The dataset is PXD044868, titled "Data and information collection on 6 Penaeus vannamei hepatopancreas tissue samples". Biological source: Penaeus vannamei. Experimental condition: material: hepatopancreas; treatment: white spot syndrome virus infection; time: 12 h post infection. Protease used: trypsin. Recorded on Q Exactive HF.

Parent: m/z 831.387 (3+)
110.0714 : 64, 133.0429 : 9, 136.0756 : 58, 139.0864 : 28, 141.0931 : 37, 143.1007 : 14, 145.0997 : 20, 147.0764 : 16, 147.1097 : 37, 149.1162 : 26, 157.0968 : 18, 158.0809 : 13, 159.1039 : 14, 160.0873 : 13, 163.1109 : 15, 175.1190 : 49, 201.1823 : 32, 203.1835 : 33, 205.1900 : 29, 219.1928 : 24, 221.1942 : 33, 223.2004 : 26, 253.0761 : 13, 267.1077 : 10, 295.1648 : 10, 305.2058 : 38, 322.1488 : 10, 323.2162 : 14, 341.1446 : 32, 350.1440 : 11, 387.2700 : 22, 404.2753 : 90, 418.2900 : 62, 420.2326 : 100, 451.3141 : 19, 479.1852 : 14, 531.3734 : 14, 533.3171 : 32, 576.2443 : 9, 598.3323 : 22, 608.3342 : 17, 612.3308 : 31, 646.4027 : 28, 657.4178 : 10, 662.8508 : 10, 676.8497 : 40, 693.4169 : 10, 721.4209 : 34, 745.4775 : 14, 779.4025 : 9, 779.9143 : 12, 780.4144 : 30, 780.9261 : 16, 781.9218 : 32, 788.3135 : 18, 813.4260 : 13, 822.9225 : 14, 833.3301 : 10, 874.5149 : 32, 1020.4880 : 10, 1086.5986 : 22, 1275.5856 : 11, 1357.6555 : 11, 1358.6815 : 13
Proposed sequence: [+304.2054]-VM[+15.9949]GIPQDVQTC[+57.0215]DIDYM[+15.9949]DR (confidence 0.60)
Neutral mass: 2491.139 Da
Fragment matches: 133.0429 -> immonium C(cam) | 136.0756 -> immonium Y | 175.1190 -> y1 | 404.2753 -> b1 | 608.3342 -> b3 | 721.4209 -> b4